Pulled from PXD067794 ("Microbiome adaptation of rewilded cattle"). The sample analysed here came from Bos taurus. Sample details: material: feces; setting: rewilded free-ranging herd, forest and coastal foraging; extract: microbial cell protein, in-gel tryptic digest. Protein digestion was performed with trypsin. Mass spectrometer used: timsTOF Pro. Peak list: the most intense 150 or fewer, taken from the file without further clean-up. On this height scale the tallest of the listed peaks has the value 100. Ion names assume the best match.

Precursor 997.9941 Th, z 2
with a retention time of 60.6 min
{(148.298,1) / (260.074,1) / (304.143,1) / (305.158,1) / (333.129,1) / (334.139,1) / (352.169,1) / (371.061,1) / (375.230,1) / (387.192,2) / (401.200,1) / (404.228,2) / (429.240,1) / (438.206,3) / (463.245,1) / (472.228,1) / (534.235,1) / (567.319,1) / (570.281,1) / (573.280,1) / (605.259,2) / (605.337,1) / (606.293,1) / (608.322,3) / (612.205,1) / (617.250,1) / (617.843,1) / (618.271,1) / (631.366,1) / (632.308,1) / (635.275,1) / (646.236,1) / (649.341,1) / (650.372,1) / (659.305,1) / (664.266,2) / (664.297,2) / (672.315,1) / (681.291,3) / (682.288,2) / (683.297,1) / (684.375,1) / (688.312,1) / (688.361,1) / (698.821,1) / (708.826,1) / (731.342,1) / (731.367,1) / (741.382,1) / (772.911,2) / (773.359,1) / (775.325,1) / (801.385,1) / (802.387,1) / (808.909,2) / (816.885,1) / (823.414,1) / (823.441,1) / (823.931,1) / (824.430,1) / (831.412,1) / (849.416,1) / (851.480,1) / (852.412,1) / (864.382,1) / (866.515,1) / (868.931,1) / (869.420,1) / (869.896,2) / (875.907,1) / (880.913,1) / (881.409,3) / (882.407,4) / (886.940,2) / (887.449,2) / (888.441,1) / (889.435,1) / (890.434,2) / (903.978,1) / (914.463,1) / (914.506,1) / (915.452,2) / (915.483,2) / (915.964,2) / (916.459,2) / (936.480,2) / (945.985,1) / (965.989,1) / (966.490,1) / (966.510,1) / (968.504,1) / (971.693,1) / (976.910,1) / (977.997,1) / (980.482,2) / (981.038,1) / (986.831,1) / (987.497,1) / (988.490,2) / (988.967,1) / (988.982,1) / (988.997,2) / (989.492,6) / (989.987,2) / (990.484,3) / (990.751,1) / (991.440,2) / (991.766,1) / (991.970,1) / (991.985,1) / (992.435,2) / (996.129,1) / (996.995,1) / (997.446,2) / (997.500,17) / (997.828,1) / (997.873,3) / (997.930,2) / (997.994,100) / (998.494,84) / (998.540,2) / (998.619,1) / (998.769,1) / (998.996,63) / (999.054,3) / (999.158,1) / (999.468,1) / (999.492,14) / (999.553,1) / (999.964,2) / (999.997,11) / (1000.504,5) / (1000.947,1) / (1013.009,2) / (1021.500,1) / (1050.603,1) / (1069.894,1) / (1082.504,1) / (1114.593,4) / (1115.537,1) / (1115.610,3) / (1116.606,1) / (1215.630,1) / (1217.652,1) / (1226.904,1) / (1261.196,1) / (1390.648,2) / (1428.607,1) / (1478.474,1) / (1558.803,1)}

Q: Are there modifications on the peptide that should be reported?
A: Yes, the following: oxidation on M1.

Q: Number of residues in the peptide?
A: Residue count: 18.

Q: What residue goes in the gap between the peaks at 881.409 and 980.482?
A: Spacing 99.073 -> valine (V), residue mass 99.068.

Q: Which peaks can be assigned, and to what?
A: 438.206: y4; 681.291: y6 +EN; 881.409: y8 +TV; 980.482: y9 +V; 304.143: b2 +M[Oxidation]R; 401.200: b3 +P; 472.228: b4 +A; 573.280: b5 +T; 688.312: b6 +D; 801.385: b7 +I; 914.463: b8 +L; 1114.593: b10 +TV; 1215.630: b11 +T; 608.322: b11^2; 886.940: b16^2; 915.452: b17^2 +G; 334.139: y3-17; 534.235: y5-18; 664.266: y6-17; 864.382: y8-17; 915.483: y17-18^2; 649.341: b12-17^2; 965.989: parent-64^2; 989.492: parent-17^2; 997.994: parent^2; 802.387: b7 13C; 887.449: b16^2 13C; 966.490: parent-64^2 13C; 989.987: parent-17^2 13C; 990.484: parent-17^2 13C2; 998.494: parent^2 13C

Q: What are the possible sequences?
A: M[Oxidation]RPATDILTVTVENSQGF (prob. 99%)